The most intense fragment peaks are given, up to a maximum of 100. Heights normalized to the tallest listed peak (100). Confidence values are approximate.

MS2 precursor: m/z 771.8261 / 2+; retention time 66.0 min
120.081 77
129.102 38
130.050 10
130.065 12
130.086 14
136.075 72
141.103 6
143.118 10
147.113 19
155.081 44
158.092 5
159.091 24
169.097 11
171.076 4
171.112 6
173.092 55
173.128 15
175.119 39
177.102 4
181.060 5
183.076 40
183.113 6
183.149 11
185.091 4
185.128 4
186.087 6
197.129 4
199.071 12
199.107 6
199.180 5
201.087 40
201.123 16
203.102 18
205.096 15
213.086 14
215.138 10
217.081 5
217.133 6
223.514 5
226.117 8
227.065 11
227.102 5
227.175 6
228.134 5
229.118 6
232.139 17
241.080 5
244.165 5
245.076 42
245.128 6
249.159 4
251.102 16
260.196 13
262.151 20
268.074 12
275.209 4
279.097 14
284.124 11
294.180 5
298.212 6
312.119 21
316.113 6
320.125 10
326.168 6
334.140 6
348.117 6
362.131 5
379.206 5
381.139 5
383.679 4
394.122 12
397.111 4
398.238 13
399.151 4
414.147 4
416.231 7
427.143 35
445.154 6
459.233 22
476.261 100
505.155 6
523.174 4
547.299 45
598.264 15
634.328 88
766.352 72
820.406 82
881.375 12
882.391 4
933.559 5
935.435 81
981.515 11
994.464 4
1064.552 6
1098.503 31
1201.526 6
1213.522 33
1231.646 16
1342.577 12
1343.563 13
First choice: EAEDYDWSAPFGR (prob. 0.99)
Chemical formula: C69H91N17O24
Precursor mass error: -3.0 ppm
Explained intensity: 63%
Source protein: L-amino-acid oxidase (Il4i1, O09046)
Location: 461-473
Protein's organism: Mus musculus
Order not fixed by the main ion series: E1-A2
Matched peaks:
175.12	y1
232.14	y2
379.21	y3
476.26	y4
547.30	y5
634.33	y6
820.41	y7
935.44	y8
1098.50	y9
1213.52	y10
1342.58	y11
201.09	b2
445.15	b4
158.09	y1-NH3
459.23	y4-NH3
598.26	y10-H2O 2+
183.08	b2-H2O
312.12	b3-H2O
427.14	b4-H2O
173.09	a2
141.10	internal AP-CO
169.10	internal AP
177.10	internal FG-CO
205.10	internal FG
217.08	internal ED-CO
217.13	internal PF-CO
227.07	internal ED-H2O
245.08	internal ED
245.13	internal PF
251.10	internal DY-CO
279.10	internal DY
316.11	internal AED
394.12	internal DYD
120.08	imm F
136.08	imm Y
159.09	imm W

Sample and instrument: Sample source (organism): Mus musculus. Recorded for this sample: material: male germ cells; time: round spermatids; fraction: fraction 1. The proteins had been digested by trypsin. Data were collected with HCD fragmentation on Q Exactive HF.